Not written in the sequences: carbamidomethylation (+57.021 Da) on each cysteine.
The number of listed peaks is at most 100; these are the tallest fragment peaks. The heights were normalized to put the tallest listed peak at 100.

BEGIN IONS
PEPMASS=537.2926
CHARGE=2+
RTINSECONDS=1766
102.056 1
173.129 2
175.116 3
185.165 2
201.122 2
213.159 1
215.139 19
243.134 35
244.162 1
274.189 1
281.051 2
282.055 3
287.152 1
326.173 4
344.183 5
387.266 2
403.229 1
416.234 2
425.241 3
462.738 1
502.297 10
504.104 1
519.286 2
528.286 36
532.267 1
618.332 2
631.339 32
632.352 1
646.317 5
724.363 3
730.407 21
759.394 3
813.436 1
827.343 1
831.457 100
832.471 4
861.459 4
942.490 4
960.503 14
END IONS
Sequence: LETVEDIVR
Estimated confidence: 99%
Also possible: none close
Formula: C46H80N12O17
Calculated monoisotopic mass: 1072.5764 Da
Precursor mass error: -5.4 ppm
Cleavages seen: 8 of 8
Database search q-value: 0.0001
Measured neutral mass: 1072.571 Da
Fragment ions:
  175.116 y1+
  274.189 y2+
  387.266 y3+
  502.297 y4+
  631.339 y5+
  730.407 y6+
  831.457 y7+
  416.234 y7++
  960.503 y8+
  243.134 b2+
  344.183 b3+
  813.436 y7-H2O+
  942.490 y8-H2O+
  326.173 b3-H2O+
  425.241 b4-H2O+
  215.139 a2+
  528.286 precursor-H2O++
  173.129 internal-TV-CO
  185.165 internal-IV-CO
  201.122 internal-TV
  213.159 internal-IV
  102.056 imm(E)

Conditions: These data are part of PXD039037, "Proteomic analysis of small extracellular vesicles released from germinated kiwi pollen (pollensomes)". Biological source: Actinidia chinensis. Sample conditions: material: extracellular vesicles from pollen; treatment: germinated pollen; medium: germination medium (10% sucrose, boric acid, calcium nitrate). Protease for the digest: trypsin. Data acquired on TripleTOF 6600.